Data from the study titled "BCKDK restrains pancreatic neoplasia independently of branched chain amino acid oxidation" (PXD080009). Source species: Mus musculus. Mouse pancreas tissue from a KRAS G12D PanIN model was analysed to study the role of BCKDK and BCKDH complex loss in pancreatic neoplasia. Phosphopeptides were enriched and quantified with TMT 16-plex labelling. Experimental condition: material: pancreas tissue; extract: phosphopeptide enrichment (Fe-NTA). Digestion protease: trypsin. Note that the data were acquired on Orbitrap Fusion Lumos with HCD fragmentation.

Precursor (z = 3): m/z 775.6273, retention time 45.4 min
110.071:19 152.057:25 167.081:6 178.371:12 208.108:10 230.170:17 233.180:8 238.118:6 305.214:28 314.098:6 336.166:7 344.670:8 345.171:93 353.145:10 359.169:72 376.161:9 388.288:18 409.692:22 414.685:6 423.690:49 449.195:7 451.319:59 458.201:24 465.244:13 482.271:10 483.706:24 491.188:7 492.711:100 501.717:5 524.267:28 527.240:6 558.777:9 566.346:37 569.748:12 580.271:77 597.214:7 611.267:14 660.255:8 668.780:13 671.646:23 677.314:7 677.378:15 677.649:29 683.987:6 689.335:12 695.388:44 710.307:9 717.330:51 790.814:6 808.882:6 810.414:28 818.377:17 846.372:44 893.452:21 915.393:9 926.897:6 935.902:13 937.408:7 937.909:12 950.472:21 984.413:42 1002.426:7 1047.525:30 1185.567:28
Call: [TMTpro]-C[Carbamidomethyl]DHES[Phospho]S[Phospho]PGT[Phospho]DEDK[TMTpro]
Assignment confidence: 0.99
Monoisotopic mass: 2323.8604 Da
Error: -0.1 ppm
Cleavages seen: 8 of 12
Source protein: Peptidyl-prolyl cis-trans isomerase G (Ppig, A2AR02)
Position in protein: 738-750
Peak identities: [(451.319, "y1"), (566.346, "y2"), (695.388, "y3"), (810.414, "y4"), (465.244, "b1"), (580.271, "b2"), (717.330, "b3"), (359.169, "b3++"), (846.372, "b4"), (423.690, "b4++"), (677.378, "y3-H2O"), (893.452, "y5-H3PO4"), (950.472, "y6-H3PO4"), (1047.525, "y7-H3PO4"), (524.267, "y7-H3PO4++"), (414.685, "b4-H2O++"), (915.393, "b5-H3PO4"), (458.201, "b5-H3PO4++"), (689.335, "a3"), (818.377, "a4"), (110.071, "imm. H"), (305.214, "whole tag")]